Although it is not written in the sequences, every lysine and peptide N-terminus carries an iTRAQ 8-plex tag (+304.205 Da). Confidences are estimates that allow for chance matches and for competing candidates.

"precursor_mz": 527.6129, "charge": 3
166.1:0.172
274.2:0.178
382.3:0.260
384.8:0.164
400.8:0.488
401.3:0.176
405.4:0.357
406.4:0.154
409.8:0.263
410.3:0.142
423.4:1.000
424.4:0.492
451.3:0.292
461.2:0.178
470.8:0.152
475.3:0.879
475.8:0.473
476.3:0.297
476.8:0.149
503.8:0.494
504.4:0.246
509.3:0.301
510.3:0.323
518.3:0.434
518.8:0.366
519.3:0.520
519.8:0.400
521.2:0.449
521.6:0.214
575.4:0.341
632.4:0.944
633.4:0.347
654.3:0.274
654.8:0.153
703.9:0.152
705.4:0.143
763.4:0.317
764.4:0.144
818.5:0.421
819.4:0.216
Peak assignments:
| m/z | ion |
|---|---|
| 274.2 | y2 +VR |
| 518.3 | y4 +MI |
| 575.4 | y5 +G |
| 632.4 | y6 +G |
| 763.4 | y7 +M |
| 382.3 | y7++ |
| 521.2 | b2 +TD |
| 705.4 | b4 +PS |
| 818.5 | b5 +I |
| 409.8 | b5++ |
| 475.3 | b6++ +M |
| 503.8 | b7++ +G |
| 654.3 | b10++ +GMI |
| 703.9 | b11++ +V |
| 633.4 | y6 M+1 |
| 764.4 | y7 M+1 |
| 819.4 | b5 M+1 |
ID: TDPSIMGGMIVR
How sure: near certain
Other candidates: -
Measured neutral mass: 1579.817 Da
Order taken from the database: T1-D2, P3-S4, M9-I10

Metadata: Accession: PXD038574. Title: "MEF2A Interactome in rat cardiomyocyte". Organism of origin: Rattus norvegicus. Affinity purification of Flag-tagged MEF2A from primary neonatal rat cardiomyocytes was used to define the MEF2A interactome. The sample: strain: Sprague Dawley; material: primary neonatal cardiomyocytes; treatment: anti-Flag immunoprecipitation; medium: DMEM/F12 with 10% fetal bovine serum; mixed conditions: 3 Flag-MEF2A transfected and 3 non-transfected control IPs. Proteins were proteolysed with trypsin. Note that the data were acquired on Orbitrap Fusion with CID fragmentation. The fragment scans are low resolution (about ±0.5 m/z).